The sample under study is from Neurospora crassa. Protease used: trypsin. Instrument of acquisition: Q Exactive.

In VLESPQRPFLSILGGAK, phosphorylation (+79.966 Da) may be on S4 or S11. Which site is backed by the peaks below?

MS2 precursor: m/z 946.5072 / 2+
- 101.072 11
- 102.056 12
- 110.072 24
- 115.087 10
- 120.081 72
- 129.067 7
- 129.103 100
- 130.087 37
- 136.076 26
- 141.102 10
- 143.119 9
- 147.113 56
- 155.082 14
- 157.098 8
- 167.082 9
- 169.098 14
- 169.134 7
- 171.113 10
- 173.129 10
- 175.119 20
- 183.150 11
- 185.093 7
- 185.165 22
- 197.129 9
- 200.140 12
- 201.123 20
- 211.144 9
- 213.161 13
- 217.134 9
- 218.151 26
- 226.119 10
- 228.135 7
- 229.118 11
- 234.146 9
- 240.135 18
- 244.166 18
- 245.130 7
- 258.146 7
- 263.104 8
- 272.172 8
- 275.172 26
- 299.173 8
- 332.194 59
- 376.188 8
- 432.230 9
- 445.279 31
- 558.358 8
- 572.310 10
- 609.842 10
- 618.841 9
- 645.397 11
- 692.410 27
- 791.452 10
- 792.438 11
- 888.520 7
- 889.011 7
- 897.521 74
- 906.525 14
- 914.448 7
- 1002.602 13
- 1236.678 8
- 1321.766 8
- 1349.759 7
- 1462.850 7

Position of the modification: S4. Written out: VLES[+79.9663]PQRPFLSILGGAK. When tested against y7+ at 645.397, y13++ at 692.410 and y10+ at 1002.602, the placement at S4 holds and the placement at S11 does not.

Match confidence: 0.99
Explained peaks: y1+ at 147.113, y2+ at 218.151, y3+ at 275.172, y4+ at 332.194, y5+ at 445.279, y6+ at 558.358, y7+ at 645.397, y10+ at 1002.602, y13++ at 692.410, b2+ at 213.161, y1-H2O+ at 129.103, y1-NH3+ at 130.087, y2-H2O+ at 200.140, y2-NH3+ at 201.123, y3-NH3+ at 258.146, y9-NH3+ at 888.520, y15-H3PO4++ at 791.452, b7-H3PO4+ at 792.438, b11-H3PO4+ at 1236.678, b11-H3PO4++ at 618.841, b12-H3PO4+ at 1349.759, b13-H3PO4+ at 1462.850, a2+ at 185.165, precursor-H3PO4++ at 897.521, internal-GA at 129.067, internal-LG-CO at 143.119, internal-LG at 171.113, internal-PF-CO at 217.134, internal-PQ at 226.119, internal-LGG at 228.135, internal-PF at 245.130, internal-LGGA at 299.173, Q immonium at 101.072, E immonium at 102.056, F immonium at 120.081